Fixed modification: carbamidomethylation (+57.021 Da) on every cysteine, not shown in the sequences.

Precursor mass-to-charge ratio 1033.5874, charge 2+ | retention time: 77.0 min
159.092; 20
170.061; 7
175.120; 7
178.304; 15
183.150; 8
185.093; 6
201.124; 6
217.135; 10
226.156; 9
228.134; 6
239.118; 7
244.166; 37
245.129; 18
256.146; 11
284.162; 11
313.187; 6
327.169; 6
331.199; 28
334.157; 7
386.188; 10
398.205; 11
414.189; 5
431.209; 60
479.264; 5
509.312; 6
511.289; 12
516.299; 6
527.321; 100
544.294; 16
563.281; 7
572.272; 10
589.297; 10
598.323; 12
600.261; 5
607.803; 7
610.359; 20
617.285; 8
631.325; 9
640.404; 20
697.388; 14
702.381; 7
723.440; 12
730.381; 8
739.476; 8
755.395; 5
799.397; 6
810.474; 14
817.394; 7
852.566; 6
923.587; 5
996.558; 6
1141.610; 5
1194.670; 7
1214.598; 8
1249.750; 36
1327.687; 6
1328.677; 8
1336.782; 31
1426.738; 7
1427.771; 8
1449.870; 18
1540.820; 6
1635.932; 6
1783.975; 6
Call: WPFWLSPTQAIVIPVSPK
Probability correct: 0.99
Close rivals: none close
Modified residues: none
Chemical formula: C103H152N22O23
Precursor mass error: +9.8 ppm
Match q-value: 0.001
Observed mass: 2065.160 Da
Order not shown by the fragments: W1-F3, P7-Q9, P14-V15, P17-K18
Peak identities:
244.17: y2
331.20: y3
527.32: y5
640.40: y6
739.48: y7
852.57: y8
923.59: y9
1249.75: y12
1336.78: y13
1449.87: y14
1635.93: y15
431.21: b3
617.29: b4
730.38: b5
817.39: b6
1214.60: b10
1327.69: b11
1426.74: b12
226.16: y2-18
313.19: y3-18
509.31: y5-18
799.40: b6-18
256.15: a2
589.30: a4
702.38: a5
185.09: int(SP)
201.12: int(LS)
217.14: int(PF-28)
245.13: int(PF)
284.16: int(PVS)
327.17: int(PTQ)
334.16: int(FW)
398.21: int(PTQA)
511.29: int(PTQAI)
544.29: int(PFWL)
610.36: int(PTQAIV)
631.33: int(PFWLS)
159.09: W immonium

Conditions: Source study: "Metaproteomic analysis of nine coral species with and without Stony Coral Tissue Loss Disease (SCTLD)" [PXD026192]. Sample details: organism: Diploria labyrinthiformis; material: coral nubbin (tissue with skeleton). The proteins underwent trypsin digestion. Which instrument? Orbitrap Fusion Lumos.